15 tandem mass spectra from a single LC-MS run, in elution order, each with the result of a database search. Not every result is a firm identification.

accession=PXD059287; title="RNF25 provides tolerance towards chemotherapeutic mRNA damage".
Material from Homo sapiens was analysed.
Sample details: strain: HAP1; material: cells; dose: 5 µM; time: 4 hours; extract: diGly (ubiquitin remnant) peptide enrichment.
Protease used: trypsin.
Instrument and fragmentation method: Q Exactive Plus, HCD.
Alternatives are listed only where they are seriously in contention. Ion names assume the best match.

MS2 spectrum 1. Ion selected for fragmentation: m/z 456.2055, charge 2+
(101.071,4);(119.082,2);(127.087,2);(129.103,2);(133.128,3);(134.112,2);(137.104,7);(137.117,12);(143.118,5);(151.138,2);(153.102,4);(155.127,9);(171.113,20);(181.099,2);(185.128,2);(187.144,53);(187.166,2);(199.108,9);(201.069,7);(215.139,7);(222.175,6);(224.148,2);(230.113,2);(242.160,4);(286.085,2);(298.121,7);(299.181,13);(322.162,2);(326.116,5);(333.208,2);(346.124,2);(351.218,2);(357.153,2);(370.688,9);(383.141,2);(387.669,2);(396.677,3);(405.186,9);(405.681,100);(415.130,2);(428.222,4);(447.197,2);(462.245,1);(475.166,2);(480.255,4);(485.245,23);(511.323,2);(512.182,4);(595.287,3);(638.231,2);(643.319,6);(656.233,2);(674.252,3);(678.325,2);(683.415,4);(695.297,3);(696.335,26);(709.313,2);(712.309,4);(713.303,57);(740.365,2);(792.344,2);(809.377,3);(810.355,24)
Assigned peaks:
y1 +K[+8.0142]	155.127
y2 +S	242.160
y3 +G	299.181
y4 +E	428.222
y5 +G	485.245
y6 +C[+125.0477]	713.303
y6 2+	357.153
y7 +P	810.355
y7 2+	405.681
b2 +TP	199.108
y1-H2O	137.117
y2-H2O	224.148
y6-H2O	695.297
y7-H2O	792.344
y7-H2O 2+	396.677
b2-H2O	181.099
a2	171.113
parent-H2O 2+	447.197
int(C[+125.0477]G)	286.085
int(PC[+125.0477]-CO)	298.121
int(PC[+125.0477])	326.116
int(PC[+125.0477]G)	383.141
int(C[+125.0477]GE)	415.130
int(PC[+125.0477]GE)	512.182
int(PC[+125.0477]GEGS)	656.233
Best hit: TPC[+125.0477]GEGSK[+8.0142]
Confidence: fairly high
From protein: Small ribosomal subunit protein uS10 (RPS20, P60866); Protein's organism: Homo sapiens

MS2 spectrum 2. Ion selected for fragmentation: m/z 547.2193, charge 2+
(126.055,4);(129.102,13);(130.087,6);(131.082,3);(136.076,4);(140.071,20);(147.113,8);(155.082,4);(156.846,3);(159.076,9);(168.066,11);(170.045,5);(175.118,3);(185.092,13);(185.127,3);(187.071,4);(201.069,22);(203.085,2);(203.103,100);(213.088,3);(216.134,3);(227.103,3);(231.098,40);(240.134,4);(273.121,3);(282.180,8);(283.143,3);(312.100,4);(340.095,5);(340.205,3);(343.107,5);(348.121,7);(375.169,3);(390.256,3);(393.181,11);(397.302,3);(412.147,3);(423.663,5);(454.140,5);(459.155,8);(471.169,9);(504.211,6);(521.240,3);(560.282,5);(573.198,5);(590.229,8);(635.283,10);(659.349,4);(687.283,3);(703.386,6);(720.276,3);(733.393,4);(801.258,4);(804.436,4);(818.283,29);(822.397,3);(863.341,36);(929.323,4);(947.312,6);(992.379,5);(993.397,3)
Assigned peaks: none
Best hit: no confident match

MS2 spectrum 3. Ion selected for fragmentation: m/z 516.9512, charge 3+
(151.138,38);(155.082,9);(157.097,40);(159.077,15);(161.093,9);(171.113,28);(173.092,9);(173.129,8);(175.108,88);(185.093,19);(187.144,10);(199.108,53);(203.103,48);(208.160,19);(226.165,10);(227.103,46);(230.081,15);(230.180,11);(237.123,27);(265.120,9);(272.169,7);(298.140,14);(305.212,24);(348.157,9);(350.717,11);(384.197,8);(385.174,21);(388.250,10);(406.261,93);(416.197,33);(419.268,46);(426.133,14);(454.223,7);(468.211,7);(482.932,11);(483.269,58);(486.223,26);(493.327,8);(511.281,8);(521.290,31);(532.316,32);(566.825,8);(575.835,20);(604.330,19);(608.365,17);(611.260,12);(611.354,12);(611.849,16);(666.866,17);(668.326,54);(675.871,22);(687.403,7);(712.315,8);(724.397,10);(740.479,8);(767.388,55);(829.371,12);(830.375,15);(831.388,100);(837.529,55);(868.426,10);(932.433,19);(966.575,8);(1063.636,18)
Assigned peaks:
y1 +K(+4.03)	151.138
y4 +QTL	493.327
y5 +D	608.365
y6 +K(+4.03)	740.479
y7 +P	837.529
y7 2+	419.268
y8 +E	966.575
y9 +P	1063.636
y9 2+	532.316
y10 2+ +S	575.835
y11 2+ +A	611.354
y12 2+ +E	675.871
y13 2+ +P	724.397
y13 3+	483.269
b2 +TP	199.108
b5 +EAS	486.223
b7 +PE	712.315
y10-H2O 2+	566.825
y12-H2O 2+	666.866
b5-H2O	468.211
a2	171.113
parent-NH3 3+	511.281
int(PEA)	298.140
int(PEAS)	385.174
int(PK(+4.03)DQTL)	687.403
Best hit: TPEASPEPK(+4.03)DQTLK(+4.03)
Confidence: high
Cleavages seen: 11 of 13; From protein: 26S proteasome non-ATPase regulatory subunit 1 (PSMD1, Q99460); Protein's organism: Homo sapiens

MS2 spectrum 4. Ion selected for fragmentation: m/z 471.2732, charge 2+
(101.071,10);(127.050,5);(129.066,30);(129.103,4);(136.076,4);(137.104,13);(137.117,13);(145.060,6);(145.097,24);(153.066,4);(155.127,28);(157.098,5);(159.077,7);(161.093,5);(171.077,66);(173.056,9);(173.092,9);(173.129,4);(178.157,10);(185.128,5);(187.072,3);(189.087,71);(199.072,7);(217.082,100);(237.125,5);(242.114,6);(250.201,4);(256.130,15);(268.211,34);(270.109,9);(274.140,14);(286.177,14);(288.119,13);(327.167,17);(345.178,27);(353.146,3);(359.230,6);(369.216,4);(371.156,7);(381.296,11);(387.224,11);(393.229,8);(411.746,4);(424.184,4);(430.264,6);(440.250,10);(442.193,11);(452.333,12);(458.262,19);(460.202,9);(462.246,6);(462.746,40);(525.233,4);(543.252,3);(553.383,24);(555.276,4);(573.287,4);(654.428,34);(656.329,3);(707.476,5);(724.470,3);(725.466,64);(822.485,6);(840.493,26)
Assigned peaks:
y1 +K(+8.01)	155.127
y2 +I	268.211
y3 +I	381.296
y4 +A	452.333
y5 +T	553.383
y6 +T	654.428
y7 +A	725.466
y8 +D	840.493
b2 +TD	217.082
b3 +A	288.119
y1-H2O	137.117
y2-H2O	250.201
y8-H2O	822.485
y8-H2O 2+	411.746
b2-H2O	199.072
b3-H2O	270.109
b4-H2O	371.156
b7-H2O	656.329
a2	189.087
int(AT-CO)	145.097
int(DA-CO)	159.077
int(AT)	173.092
int(AI)	185.128
int(DA)	187.072
int(ATT-H2O)	256.130
int(ATT)	274.140
int(TAI)	286.177
int(ATTA)	345.178
int(TTAI)	387.224
Best hit: TDATTAIIK(+8.01)
Confidence: high
Cleavages seen: 8 of 8; From protein: E3 ubiquitin-protein ligase HUWE1 (HUWE1, Q7Z6Z7); Protein's organism: Homo sapiens

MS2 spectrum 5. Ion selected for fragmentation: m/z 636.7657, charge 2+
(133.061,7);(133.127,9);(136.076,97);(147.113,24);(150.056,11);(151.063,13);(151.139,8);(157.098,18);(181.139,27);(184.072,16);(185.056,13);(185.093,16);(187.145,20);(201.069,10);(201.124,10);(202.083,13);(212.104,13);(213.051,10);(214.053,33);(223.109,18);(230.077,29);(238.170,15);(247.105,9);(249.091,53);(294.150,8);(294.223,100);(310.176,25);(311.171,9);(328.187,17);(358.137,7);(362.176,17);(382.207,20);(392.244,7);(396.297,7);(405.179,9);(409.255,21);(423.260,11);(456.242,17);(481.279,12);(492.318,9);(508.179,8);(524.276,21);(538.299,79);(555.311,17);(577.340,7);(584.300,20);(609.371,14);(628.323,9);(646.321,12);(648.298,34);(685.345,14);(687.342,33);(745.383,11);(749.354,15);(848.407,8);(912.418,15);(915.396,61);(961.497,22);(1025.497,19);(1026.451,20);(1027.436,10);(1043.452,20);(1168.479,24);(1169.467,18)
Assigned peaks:
y1 +R[+6.0201]	181.139
y2 +I	294.223
y3 +D	409.255
y4 +D	524.276
y5 +Y	687.342
y6 +C[+125.0477]	915.396
y7 +Q	1043.452
b2 +ND	230.077
b3 +Q	358.137
b2-NH3	213.051
a2	202.083
Imm-Y	136.076
Best hit: NDQC[+125.0477]YDDIR[+6.0201]
Confidence: fairly high
From protein: Coronin-1C (CORO1C, Q9ULV4); Protein's organism: Homo sapiens

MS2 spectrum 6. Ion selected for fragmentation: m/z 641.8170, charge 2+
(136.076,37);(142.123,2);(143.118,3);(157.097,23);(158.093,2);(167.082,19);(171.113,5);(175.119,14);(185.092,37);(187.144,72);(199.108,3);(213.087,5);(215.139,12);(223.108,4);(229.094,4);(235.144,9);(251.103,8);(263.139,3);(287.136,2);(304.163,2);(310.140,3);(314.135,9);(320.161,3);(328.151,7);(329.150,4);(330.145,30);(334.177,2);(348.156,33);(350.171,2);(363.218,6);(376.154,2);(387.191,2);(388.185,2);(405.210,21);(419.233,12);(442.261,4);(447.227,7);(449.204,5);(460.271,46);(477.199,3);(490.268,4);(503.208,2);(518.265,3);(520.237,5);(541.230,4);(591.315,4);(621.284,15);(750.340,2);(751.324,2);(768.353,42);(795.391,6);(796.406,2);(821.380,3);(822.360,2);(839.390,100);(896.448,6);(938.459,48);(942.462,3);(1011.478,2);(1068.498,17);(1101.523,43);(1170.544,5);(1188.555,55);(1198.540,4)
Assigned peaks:
y3 +PDK(+4.03)	363.218
y4 +P	460.271
y5 +M	591.315
y8 +TGF	896.448
y9 +D	1011.478
y10 +G	1068.498
b2 +TL	215.139
b4 +GD	387.191
y4-H2O	442.261
a2	187.144
int(PPD)	310.140
Best hit: TLGDTGFMPPDK(+4.03)
Confidence: fairly high
Cleavages seen: 6 of 11; From protein: Serine/threonine-protein phosphatase PGAM5, mitochondrial (PGAM5, Q96HS1); Protein's organism: Homo sapiens

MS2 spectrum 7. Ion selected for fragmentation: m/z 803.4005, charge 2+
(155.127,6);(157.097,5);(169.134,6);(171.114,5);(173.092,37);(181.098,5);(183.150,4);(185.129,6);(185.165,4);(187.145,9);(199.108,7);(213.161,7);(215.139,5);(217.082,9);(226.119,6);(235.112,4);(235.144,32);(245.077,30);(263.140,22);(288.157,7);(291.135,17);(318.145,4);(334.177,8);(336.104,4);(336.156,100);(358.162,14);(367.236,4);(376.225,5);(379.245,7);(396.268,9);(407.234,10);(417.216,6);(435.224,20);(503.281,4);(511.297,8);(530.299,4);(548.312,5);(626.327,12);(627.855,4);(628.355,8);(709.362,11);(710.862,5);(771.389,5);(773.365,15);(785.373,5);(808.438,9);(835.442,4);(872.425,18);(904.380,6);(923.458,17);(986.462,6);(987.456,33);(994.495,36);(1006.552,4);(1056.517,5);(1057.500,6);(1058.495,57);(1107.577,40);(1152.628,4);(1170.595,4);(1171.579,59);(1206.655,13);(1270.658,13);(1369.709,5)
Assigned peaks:
y1 +K(+8.01)	155.127
y3 +QL	396.268
y4 +D	511.297
y5 +D	626.327
y6 +M(+15.99)	773.365
y7 +V	872.425
y8 +D	987.456
y9 +A	1058.495
y10 +L	1171.579
y11 +V	1270.658
b2 +TA	173.092
b3 +Y	336.156
b4 +V	435.224
b5 +L	548.312
y3-NH3	379.245
y6-CH4SO	709.362
y8-CH4SO	923.458
y9-CH4SO	994.495
y10-CH4SO	1107.577
y11-CH4SO	1206.655
y12-CH4SO	1369.709
b3-H2O	318.145
b4-H2O	417.216
b5-H2O	530.299
int(LA)	185.129
int(VL-CO)	185.165
int(VL)	213.161
int(YV-CO)	235.144
int(YV)	263.140
int(AYV)	334.177
int(YVL)	376.225
Best hit: TAYVLADVM(+15.99)DDQLK(+8.01)
Confidence: high
Cleavages seen: 11 of 13; From protein: Protein virilizer homolog (VIRMA, Q69YN4); Protein's organism: Homo sapiens

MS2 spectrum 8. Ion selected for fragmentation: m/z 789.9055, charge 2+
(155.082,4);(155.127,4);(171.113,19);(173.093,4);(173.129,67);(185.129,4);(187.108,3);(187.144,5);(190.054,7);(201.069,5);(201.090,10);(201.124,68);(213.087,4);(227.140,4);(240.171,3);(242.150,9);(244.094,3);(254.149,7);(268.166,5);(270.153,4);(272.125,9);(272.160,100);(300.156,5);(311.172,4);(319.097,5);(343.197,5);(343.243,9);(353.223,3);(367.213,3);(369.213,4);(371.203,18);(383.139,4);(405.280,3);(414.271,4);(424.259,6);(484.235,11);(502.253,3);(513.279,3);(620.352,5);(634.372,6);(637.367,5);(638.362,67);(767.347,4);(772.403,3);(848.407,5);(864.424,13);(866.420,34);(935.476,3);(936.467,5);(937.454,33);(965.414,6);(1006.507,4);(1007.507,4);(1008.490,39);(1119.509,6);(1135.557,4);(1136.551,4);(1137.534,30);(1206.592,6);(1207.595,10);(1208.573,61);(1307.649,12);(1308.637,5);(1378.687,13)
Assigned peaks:
y1 +K[+8.0142]	155.127
y2 +D	270.153
y3 +T	371.203
y6 +PGI	638.362
y7 +C[+125.0477]	866.420
y8 +A	937.454
y9 +A	1008.490
y10 +E	1137.534
y11 +A	1208.573
y12 +V	1307.649
y13 +A	1378.687
b2 +SI	201.124
b3 +A	272.160
y6-H2O	620.352
y7-H2O	848.407
b3-H2O	254.149
b4-H2O	353.223
b5-H2O	424.259
a2	173.129
int(PG)	155.082
int(AV)	171.113
int(IA)	185.129
int(AVA)	242.150
int(PGI)	268.166
int(AEA)	272.125
int(VAE)	300.156
int(PGIT)	369.213
int(C[+125.0477]PG)	383.139
Best hit: SIAVAEAAC[+125.0477]PGITDK[+8.0142]
Confidence: fairly high
From protein: Serine/threonine-protein kinase 26 (STK26, Q9P289); Protein's organism: Homo sapiens

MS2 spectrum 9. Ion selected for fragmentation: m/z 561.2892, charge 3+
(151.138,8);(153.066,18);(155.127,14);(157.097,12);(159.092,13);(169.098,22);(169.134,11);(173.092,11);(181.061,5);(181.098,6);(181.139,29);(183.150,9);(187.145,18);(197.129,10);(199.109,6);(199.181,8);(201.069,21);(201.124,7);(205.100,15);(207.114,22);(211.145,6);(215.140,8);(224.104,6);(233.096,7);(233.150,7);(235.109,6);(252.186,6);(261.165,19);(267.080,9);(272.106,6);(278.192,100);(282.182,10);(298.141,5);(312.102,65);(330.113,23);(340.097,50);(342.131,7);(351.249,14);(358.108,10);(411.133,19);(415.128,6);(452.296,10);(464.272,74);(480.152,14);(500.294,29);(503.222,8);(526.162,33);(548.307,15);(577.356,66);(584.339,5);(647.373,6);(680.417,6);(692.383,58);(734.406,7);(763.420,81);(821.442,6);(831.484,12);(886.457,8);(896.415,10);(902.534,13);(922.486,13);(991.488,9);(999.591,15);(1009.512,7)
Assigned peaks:
y4	548.307
y5 +V	647.373
y6 +S	734.406
y7 +S	821.442
y8 +T	922.486
b2 +TM	233.096
a2	205.100
Best hit: TMYPAPVTSSVYLSR(+10.01)
Confidence: fairly high
Cleavages seen: 6 of 14; From protein: Elongator complex protein 1 (ELP1, O95163); Protein's organism: Homo sapiens

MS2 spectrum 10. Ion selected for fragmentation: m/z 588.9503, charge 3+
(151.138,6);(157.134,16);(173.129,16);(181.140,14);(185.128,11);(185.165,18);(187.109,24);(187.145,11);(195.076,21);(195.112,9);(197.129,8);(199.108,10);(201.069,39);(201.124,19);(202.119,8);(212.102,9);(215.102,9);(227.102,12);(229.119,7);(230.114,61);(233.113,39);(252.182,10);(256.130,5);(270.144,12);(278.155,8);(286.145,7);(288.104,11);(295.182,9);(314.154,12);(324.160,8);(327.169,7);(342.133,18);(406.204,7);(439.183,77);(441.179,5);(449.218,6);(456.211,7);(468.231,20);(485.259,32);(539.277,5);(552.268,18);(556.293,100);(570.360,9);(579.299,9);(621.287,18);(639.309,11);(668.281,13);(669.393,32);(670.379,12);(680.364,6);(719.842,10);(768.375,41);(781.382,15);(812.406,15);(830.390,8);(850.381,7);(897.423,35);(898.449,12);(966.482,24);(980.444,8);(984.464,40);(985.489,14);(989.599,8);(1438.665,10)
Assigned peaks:
y1 +R[+10.0083]	185.128
y3 +WN	485.259
y4 +A	556.293
y6 +C[+125.0477]I	897.423
y6 2+	449.218
y7 +S	984.464
y11	1438.665
y11 2+	719.842
y12 2+ +P	768.375
b2 +TQ	230.114
b3 +P	327.169
b6 +PED	668.281
b7 +I	781.382
y3-NH3	468.231
b2-H2O	212.102
b4-H2O	406.204
b8-H2O	850.381
a2	202.119
int(PED)	342.133
int(PPED)	439.183
int(PPEDI)	552.268
Best hit: TQPPEDISC[+125.0477]IAWNR[+10.0083]
Confidence: medium

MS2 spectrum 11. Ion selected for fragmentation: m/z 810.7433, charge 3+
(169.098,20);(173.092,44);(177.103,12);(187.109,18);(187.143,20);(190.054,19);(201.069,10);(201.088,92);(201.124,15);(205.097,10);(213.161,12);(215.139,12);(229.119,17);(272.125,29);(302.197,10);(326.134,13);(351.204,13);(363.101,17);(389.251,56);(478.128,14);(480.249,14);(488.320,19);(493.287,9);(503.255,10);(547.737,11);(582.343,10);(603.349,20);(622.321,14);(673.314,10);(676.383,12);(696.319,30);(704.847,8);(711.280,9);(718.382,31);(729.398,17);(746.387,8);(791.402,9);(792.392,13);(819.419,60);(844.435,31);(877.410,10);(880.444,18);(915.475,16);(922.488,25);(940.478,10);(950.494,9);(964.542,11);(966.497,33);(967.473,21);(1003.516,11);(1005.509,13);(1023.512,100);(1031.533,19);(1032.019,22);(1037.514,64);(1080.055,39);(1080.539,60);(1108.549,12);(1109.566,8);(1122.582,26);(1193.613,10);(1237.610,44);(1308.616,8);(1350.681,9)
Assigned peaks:
y2 +K(+114.04)K	389.251
y3 +V	488.320
y4 +D	603.349
y5 +D	718.382
y6 +T	819.419
y7 +F	966.497
y8 +G	1023.512
y9 +V	1122.582
y10 +D	1237.610
y11 +I	1350.681
y18 2+	1031.533
y19 2+ +P	1080.055
b2 +AE	201.088
b3 +A	272.125
b7	622.321
b11	1080.539
b12 +I	1193.613
b13 +D	1308.616
y8-H2O	1005.509
y8-H2O 2+	503.255
a2	173.092
int(AP)	169.098
int(GF-CO)	177.103
int(VE-CO)	201.124
int(GF)	205.097
int(VE)	229.119
int(PPGV)	351.204
int(PPGVE)	480.249
Best hit: AEAPPGVETDLIDVGFTDDVK(+114.04)K
Confidence: fairly high
Cleavages seen: 14 of 21; From protein: IST1 homolog (IST1, P53990); Protein's organism: Homo sapiens; Termini: one end was not made by the enzyme

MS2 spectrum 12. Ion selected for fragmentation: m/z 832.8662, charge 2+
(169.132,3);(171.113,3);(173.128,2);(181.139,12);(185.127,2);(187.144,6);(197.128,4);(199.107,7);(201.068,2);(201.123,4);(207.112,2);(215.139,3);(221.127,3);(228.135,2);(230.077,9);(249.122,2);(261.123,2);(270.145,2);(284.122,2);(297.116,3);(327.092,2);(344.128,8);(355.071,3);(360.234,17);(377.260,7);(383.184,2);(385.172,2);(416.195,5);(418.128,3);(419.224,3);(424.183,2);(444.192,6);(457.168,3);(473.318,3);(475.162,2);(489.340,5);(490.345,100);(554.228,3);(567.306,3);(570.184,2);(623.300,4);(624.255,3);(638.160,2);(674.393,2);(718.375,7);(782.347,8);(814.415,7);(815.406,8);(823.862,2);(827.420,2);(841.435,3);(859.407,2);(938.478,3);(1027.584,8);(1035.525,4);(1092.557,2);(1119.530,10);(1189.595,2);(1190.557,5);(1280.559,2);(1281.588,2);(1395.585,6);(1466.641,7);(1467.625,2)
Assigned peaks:
y2 +C[+125.0477]K[+8.0142]	383.184
y4 +AL	567.306
y6 +YE	859.407
y8 +PY	1119.530
y9 +A	1190.557
b2 +DN	230.077
b4 +NM	475.162
b3-NH3	327.092
parent-H2O 2+	823.862
Best hit: DNNMAPYYEALC[+125.0477]K[+8.0142]
Confidence: medium

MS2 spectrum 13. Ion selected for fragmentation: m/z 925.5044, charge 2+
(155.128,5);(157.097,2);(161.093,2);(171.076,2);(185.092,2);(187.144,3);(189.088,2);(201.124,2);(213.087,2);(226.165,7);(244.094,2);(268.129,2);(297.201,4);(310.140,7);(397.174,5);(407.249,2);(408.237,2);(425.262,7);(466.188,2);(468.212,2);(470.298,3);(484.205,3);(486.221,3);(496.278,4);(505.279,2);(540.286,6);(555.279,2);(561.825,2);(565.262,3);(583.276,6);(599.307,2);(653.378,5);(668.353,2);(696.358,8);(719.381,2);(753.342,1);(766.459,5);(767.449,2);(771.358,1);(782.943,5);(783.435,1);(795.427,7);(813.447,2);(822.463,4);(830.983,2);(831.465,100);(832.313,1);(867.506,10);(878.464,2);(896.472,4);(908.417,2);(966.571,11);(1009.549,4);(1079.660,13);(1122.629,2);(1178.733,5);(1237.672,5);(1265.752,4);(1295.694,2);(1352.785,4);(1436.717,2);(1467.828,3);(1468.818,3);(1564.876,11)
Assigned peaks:
y1 +K(+8.01)	155.128
y2 +A	226.165
y3 +A	297.201
y4 +Q	425.262
y5 +D	540.286
y6 +L	653.378
y7 +L	766.459
y8 +T	867.506
y9 +V	966.571
y10 +I	1079.660
y11 +V	1178.733
y12 +S	1265.752
y13 +S	1352.785
y14 +D	1467.828
y15 +P	1564.876
y15 2+	782.943
y16 2+ +P	831.465
b2 +TS	189.088
b8	771.358
y4-H2O	407.249
y4-NH3	408.237
y16-H2O 2+	822.463
b2-H2O	171.076
b3-H2O	268.129
b8-H2O	753.342
a2	161.093
int(SP-CO)	157.097
int(SP)	185.092
int(VT)	201.124
int(PD)	213.087
int(DQ)	244.094
int(PPD)	310.140
int(SPPD)	397.174
int(PPDSS)	484.205
int(PDSSV)	486.221
int(PPDSSV)	583.276
int(PDSSVI)	599.307
Best hit: TSPPDSSVIVTLLDQAAK(+8.01)
Confidence: high
Cleavages seen: 16 of 17; From protein: NAD-dependent protein deacetylase sirtuin-1 (SIRT1, Q96EB6); Protein's organism: Homo sapiens

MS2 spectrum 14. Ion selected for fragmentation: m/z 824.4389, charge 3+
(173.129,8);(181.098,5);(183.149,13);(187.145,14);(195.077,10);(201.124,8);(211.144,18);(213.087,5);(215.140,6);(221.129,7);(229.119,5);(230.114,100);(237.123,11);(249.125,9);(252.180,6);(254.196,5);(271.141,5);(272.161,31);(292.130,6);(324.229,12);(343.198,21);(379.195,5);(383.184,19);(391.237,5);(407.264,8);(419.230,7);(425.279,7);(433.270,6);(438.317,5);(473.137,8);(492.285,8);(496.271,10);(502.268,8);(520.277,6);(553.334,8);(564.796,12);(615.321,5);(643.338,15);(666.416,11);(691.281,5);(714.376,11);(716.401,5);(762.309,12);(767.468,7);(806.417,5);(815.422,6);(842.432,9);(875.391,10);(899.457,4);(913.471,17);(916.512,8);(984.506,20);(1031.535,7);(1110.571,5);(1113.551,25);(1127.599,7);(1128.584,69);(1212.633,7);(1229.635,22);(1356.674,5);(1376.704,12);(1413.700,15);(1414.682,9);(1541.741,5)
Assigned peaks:
y2 +C[+125.0477]K[+8.0142]	383.184
y3 +L	496.271
y4 +F	643.338
y5 +A	714.376
y6 +Q	842.432
y7 +A	913.471
y8 +A	984.506
y9 +E	1113.551
y10 +V	1212.633
y12 +GS	1356.674
y13 +G	1413.700
y14 +Q	1541.741
b2 +TQ	230.114
b3 +I	343.198
b5 +PI	553.334
b6 +L	666.416
b7 +T	767.468
b2-NH3	213.087
int(IP-CO)	183.149
int(LT-CO)	187.145
int(VE-CO)	201.124
int(IP)	211.144
int(LT)	215.140
int(VE)	229.119
int(AAQ)	271.141
int(YQ)	292.130
int(IPI)	324.229
int(PILT)	425.279
int(PILTYQ)	716.401
Best hit: TQIPILTYQGGSVEAAQAFLC[+125.0477]K[+8.0142]
Confidence: fairly high
From protein: D-glutamate cyclase, mitochondrial (DGLUCY, Q7Z3D6); Protein's organism: Homo sapiens

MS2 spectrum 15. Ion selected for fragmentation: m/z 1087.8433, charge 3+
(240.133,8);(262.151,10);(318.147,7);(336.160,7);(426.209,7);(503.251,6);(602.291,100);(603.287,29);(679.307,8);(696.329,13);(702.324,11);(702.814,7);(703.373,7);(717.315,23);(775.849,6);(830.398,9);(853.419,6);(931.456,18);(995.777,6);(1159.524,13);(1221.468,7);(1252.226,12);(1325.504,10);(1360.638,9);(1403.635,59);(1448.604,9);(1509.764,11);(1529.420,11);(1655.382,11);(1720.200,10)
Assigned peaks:
y2 +SR	262.151
y5 +PNE	602.291
y6 +D	717.315
y7 +I	830.398
y8 +T	931.456
y9 +C[+125.0477]	1159.524
y11 +PF	1403.635
y11 2+	702.324
y12 2+ +F	775.849
b3 +STF	336.160
b6 +FNV	696.329
b3-H2O	318.147
b6-NH3	679.307
Best hit: STFFNVLTNSQASAENFPFC[+125.0477]TIDPNESR
Confidence: fairly high
From protein: Obg-like ATPase 1 (OLA1, Q9NTK5); Protein's organism: Homo sapiens